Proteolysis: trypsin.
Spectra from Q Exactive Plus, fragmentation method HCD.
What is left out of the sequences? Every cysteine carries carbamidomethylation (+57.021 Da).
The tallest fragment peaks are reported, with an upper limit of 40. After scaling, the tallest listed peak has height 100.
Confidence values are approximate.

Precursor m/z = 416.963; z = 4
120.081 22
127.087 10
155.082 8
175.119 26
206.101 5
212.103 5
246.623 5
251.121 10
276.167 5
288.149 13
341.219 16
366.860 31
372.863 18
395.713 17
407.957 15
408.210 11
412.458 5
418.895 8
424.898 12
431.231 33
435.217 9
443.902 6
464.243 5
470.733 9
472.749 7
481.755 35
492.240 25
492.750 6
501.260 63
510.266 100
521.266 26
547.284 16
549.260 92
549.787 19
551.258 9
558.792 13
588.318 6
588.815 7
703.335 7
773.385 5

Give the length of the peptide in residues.
16 amino acid residues.

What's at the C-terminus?
Arginine, R.

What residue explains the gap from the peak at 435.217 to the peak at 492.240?
The peaks are 57.023 apart, matching glycine (G) with residue mass 57.021.

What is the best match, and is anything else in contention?
RMFGGPGTASRPSSTR (confidence 0.99)

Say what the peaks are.
510.266 y10++ | 549.260 b5 | 501.260 y10-H2O++ | 481.755 y9++ | 431.231 y8++ | 521.266 a5 | 175.119 y1 | 492.240 b4 | 120.081 imm F | 549.787 y11-H2O++ | 372.863 y11+++ | 395.713 y7++ | 547.284 y5 | 288.149 b2 | 558.792 y11++ | 127.087 int(GP-CO) | 435.217 b3 | 155.082 int(GP) | 472.749 y9-H2O++ | 703.335 b7 | 246.623 b4++ | 412.458 prec-H2O++++ | 464.243 a4 | 773.385 y7-NH3 | 212.103 int(GGP) | 276.167 y2

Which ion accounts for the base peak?
m/z 510.266 is identified as y10++, representing the last 10 residues (GTASRPSSTR), charge 2+.